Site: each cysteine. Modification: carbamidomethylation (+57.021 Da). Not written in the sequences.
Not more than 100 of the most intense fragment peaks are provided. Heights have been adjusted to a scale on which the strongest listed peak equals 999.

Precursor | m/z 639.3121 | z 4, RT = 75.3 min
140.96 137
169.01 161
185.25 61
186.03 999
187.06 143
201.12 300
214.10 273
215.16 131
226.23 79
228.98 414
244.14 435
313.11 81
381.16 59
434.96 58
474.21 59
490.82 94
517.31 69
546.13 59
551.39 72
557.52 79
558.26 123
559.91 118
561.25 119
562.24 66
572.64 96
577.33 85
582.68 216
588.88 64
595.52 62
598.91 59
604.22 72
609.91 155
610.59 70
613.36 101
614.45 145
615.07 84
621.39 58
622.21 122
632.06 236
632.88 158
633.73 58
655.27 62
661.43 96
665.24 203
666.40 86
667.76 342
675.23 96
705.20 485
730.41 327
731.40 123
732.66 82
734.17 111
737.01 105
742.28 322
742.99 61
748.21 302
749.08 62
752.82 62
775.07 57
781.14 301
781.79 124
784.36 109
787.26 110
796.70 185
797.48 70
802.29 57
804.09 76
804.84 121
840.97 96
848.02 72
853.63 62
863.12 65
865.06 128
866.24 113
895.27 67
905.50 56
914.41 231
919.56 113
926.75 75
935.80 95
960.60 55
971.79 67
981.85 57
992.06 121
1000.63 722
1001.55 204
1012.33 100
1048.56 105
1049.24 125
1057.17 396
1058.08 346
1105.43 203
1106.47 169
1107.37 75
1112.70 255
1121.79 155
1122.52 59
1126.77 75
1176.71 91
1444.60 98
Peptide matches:
- NVVELGDVHFDSHGEANLFTEPK (prob. 0.99)
PTMs: none
Molecular formula: C113H168N30O38
Theoretical neutral mass: 2553.2136 Da
Matched intensity: 45%
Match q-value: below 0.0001
Stretches of unproven order: N1-V2, A16-N17, T20-E21, P22-K23
Annotation: 244.14 [y2 +PK], 474.21 [y4 +TE], 621.39 [y5 +F], 734.17 [y6 +L], 919.56 [y8 +AN], 1048.56 [y9 +E], 1105.43 [y10 +G], 622.21 [y11^2 +H], 665.24 [y12^2 +S], 1444.60 [y13 +D], 796.70 [y14^2 +F], 865.06 [y15^2 +H], 914.41 [y16^2 +V], 971.79 [y17^2 +D], 1000.63 [y18^2 +G], 667.76 [y18^3], 1057.17 [y19^2 +L], 705.20 [y19^3], 1121.79 [y20^2 +E], 748.21 [y20^3], 781.14 [y21^3 +V], 214.10 [b2 +NV], 313.11 [b3 +V], 226.23 [y2-H2O], 905.50 [y16-H2O^2], 1112.70 [y20-H2O^2], 186.03 [a2], 1106.47 [y10 iso1]

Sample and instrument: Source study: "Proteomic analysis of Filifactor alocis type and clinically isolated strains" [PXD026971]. The sample material stems from Filifactor alocis. Sample conditions: material: cells; medium: fastidious anaerobe agar; time: 3 days; extract: tryptic digest (PreOmics iST). The digesting enzyme was trypsin. Setup: Orbitrap Fusion, HCD. Fragment masses are of low resolution, good to about 0.5 m/z.